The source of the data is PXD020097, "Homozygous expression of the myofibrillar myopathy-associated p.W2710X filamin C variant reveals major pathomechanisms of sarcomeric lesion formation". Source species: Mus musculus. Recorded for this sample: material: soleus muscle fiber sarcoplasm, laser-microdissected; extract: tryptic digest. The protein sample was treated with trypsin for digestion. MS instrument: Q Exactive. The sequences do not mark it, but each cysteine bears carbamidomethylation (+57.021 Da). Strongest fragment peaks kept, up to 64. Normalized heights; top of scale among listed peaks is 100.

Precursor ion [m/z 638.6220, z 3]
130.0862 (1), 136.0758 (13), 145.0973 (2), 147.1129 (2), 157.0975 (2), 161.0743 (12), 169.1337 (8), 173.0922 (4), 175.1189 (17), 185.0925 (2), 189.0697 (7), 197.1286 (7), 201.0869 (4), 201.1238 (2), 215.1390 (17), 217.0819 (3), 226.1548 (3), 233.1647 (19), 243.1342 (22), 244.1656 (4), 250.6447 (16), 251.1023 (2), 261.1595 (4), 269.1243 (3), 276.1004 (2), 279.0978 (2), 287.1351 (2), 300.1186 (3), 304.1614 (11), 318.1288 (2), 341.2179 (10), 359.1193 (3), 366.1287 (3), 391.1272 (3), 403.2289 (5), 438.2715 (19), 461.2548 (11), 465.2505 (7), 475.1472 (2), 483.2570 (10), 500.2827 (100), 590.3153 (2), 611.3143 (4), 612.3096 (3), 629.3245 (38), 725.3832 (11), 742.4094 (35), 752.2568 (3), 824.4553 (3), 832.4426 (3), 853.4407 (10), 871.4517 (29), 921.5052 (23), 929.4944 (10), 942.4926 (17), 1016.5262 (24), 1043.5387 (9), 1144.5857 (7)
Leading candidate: GMSDYSETTAEIEPVER 99%
Formula: C79H124N20O33S; Backbone bonds with an ion: 13 of 16; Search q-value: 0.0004; Neutral mass: 1912.844 Da
Matched peaks: imm(Y) = 136.0758 | int TA-CO = 145.0973 | a2 = 161.0743 | int PV-CO = 169.1337 | int TA = 173.0922 | y1 = 175.1189 | b2 = 189.0697 | int PV = 197.1286 | int AE = 201.0869 | int EI-CO = 215.1390 | int SE = 217.0819 | int EI = 243.1342 | y4(2+) = 250.6447 | int YS = 251.1023 | b3 = 276.1004 | int DY = 279.0978 | y2-NH3 = 287.1351 | int SET-H2O = 300.1186 | y2 = 304.1614 | int SET = 318.1288 | int SDY = 366.1287 | b4 = 391.1272 | y3 = 403.2289 | y4-NH3 = 483.2570 | y4 = 500.2827 | y5-H2O = 611.3143 | y5 = 629.3245 | y6-NH3 = 725.3832 | y6 = 742.4094 | b7-H2O = 752.2568 | y7-H2O = 853.4407 | y7 = 871.4517 | y8 = 942.4926 | y9 = 1043.5387 | y10 = 1144.5857
Looks chimeric with: FISPLEDQTVK [z=2] - y1 = 147.1129 | b2 = 261.1595 | y5 = 590.3153 | y7 = 832.4426 | y8 = 929.4944 | y9 = 1016.5262